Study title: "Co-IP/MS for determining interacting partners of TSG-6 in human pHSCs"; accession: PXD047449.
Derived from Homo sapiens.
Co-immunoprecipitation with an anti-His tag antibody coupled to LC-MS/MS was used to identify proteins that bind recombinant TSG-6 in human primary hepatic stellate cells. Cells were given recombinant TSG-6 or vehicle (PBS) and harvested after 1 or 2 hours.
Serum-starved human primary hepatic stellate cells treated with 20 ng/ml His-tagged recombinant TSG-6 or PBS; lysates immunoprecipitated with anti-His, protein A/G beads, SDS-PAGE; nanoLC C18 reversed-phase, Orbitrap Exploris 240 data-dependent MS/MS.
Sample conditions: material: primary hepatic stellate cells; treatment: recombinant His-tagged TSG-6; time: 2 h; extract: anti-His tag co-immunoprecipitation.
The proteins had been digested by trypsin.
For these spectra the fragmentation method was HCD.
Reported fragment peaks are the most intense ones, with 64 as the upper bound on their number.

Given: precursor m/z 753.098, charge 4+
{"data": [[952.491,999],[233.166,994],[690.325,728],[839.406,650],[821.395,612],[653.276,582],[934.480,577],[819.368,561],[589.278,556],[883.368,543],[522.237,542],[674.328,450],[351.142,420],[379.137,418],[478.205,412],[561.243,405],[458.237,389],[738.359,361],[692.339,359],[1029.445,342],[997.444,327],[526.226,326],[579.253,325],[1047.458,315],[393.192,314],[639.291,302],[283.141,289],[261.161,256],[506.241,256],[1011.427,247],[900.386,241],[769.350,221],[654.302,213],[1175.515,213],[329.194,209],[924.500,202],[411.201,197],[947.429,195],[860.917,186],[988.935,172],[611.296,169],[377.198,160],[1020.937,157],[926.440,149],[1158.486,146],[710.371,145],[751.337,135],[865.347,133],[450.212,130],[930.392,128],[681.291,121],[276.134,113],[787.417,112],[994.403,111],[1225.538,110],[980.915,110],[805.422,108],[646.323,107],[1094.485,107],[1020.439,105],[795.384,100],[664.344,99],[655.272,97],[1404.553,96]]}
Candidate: FLSN[Ammonia-loss]GHVTIPGQQDKDMFQETMEAM[Oxidation]R
ID confidence: 50%
Not ruled out: FLSN[Ammonia-loss]GHVTIPGQQDKDMFQETM[Oxidation]EAMR (confidence 25%)
The fragments leave the site open.
Labelled peaks for the leading candidate: 233.17 is a(2) | 261.16 is b(2) | 276.13 is int FQ | 283.14 is int PGQ | 329.19 is y(3)-CH4SO | 379.14 is int SN[Ammonia-loss]GH | 393.19 is y(3) | 411.20 is b(8)-H2O++ | 458.24 is y(4)-CH4SO | 522.24 is y(4) | 526.23 is int PGQQD | 589.28 is y(5)-CH4SO | 611.30 is a(6) | 639.29 is b(6) | 653.28 is y(5) | 690.33 is y(6)-CH4SO | 738.36 is b(7) | 819.37 is y(7)-CH4SO | 821.40 is b(8)-H2O | 839.41 is b(8) | 860.92 is b(16)++ | 883.37 is y(7) | 924.50 is a(9) | 926.44 is b(17)++ | 934.48 is b(9)-H2O | 947.43 is y(8)-CH4SO | 952.49 is b(9) | 980.92 is y(16)++ | 994.40 is y(8)-NH3 | 997.44 is y(17)-CH4SO++ | 1011.43 is y(8) | 1020.44 is y(17)-H2O++ | 1020.94 is y(17)-NH3++ | 1029.45 is y(17)++ | 1158.49 is y(9) | 1225.54 is y(10)-CH4SO | 1404.55 is y(11)